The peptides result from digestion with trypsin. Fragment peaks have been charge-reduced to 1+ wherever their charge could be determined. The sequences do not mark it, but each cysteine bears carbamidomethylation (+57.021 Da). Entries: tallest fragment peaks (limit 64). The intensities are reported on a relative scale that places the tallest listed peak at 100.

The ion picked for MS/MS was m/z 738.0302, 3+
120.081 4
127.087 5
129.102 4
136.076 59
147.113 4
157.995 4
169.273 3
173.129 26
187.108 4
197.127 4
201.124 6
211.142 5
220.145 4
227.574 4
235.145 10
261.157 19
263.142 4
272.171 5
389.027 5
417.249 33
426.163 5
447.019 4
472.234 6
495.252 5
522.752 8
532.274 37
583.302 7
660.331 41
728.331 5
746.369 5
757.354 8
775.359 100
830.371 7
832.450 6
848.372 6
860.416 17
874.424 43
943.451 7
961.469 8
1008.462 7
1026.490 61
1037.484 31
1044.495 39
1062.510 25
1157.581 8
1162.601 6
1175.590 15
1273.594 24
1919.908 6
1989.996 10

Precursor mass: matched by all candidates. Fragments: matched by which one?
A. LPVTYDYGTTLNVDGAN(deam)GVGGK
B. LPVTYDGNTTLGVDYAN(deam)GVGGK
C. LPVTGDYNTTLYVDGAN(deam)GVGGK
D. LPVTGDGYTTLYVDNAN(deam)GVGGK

Chosen: C (LPVTGDYNTTLYVDGAN(deam)GVGGK). Totals of matched b and y ions: 8 for A, 11 for B, 15 for C and 6 for D.

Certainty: 98%
Annotated peaks: 147.113 -> y1, 261.157 -> y3, 417.249 -> y5, 532.274 -> y6, 660.331 -> y8, 775.359 -> y9, 874.424 -> y10, 1037.484 -> y11, 211.142 -> b2, 583.302 -> b6, 746.369 -> b7, 860.416 -> b8, 961.469 -> b9, 1062.510 -> b10, 1175.590 -> b11, 129.102 -> y1-H2O, 187.108 -> y2-NH3, 757.354 -> y9-H2O, 943.451 -> b9-H2O, 1044.495 -> b10-H2O, 1157.581 -> b11-H2O, 173.129 -> VT-CO internal, 197.127 -> PV internal, 201.124 -> VT internal, 136.076 -> immonium Y